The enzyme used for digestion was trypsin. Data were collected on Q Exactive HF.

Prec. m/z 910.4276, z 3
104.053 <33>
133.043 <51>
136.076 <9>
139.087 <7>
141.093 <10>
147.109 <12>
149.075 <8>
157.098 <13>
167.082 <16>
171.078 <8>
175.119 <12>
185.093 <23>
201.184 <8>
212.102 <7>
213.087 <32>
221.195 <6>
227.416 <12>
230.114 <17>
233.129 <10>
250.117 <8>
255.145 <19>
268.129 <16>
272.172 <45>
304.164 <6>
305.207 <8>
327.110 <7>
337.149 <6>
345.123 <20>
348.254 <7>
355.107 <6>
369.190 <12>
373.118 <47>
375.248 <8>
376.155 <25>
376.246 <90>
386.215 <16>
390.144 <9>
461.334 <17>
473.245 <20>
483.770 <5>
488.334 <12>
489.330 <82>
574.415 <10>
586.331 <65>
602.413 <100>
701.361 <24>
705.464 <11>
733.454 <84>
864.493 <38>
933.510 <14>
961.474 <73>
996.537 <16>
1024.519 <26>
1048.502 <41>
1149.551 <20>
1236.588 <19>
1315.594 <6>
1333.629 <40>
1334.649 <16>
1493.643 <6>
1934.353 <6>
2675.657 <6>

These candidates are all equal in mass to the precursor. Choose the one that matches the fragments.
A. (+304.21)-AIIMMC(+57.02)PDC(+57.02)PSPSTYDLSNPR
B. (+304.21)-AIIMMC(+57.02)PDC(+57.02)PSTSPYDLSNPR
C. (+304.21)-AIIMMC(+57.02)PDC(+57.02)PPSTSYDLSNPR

Option B, (+304.21)-AIIMMC(+57.02)PDC(+57.02)PSTSPYDLSNPR. How many b and y ions does each candidate match? 16 for A, 18 for B and 15 for C.

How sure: confident
Fragment assignments: y(1) 175.12 | y(2) 272.17 | y(3) 386.22 | y(4) 473.25 | y(5) 586.33 | y(6) 701.36 | y(8) 961.47 | y(9) 1048.50 | y(10) 1149.55 | y(12) 1333.63 | y(13) 1493.64 | b(1) 376.25 | b(2) 489.33 | b(3) 602.41 | b(4) 733.45 | b(5) 864.49 | b(6) 1024.52 | b(8) 1236.59 | y(2)-NH3 255.15 | y(3)-NH3 369.19 | a(1) 348.25 | a(2) 461.33 | a(3) 574.42 | a(4) 705.46 | PS-CO internal 157.10 | PS-H2O internal 167.08 | PS internal 185.09 | NP internal 212.10 | PD internal 213.09 | C(+57.02)PS-H2O internal 327.11 | C(+57.02)PS internal 345.12 | C(+57.02)PD internal 373.12 | imm M 104.05 | imm C(cam) 133.04 | imm Y 136.08